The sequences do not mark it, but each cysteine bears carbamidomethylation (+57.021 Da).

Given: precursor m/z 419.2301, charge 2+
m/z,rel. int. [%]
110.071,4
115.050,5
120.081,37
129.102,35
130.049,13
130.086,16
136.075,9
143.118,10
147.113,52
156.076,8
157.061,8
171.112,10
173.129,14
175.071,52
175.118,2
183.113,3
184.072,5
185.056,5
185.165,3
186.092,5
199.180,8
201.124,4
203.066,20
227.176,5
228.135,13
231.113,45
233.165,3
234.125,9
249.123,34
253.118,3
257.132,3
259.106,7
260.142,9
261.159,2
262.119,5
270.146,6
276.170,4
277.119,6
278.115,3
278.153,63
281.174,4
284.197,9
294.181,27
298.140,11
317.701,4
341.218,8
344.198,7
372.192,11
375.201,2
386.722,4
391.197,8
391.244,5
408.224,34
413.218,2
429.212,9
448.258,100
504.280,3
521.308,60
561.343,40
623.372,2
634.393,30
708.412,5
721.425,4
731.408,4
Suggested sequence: EFIGIMK, probability 0.99
Chemical formula: C39H64N8O10S
Precursor error: -1.1 ppm
Residues the ladder does not order: G4-I5
Fragment assignments: 147.113 = y1 +K, 278.153 = y2 +M, 448.258 = y4 +GI, 561.343 = y5 +I, 281.174 = y5^2+, 708.412 = y6 +F, 277.119 = b2 +EF, 129.102 = y1-18, 130.086 = y1-17, 260.142 = y2-18, 259.106 = b2-18, 372.192 = b3-18, 429.212 = b4-18, 249.123 = a2, 143.118 = internal IG-28, 171.112 = internal IG, 233.165 = internal FI-28, 261.159 = internal FI, 284.197 = internal IGI, 120.081 = Imm-F

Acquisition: Species listed for the study: Homo sapiens and Mus musculus. The sample was digested using trypsin. Method used for fragmentation: HCD.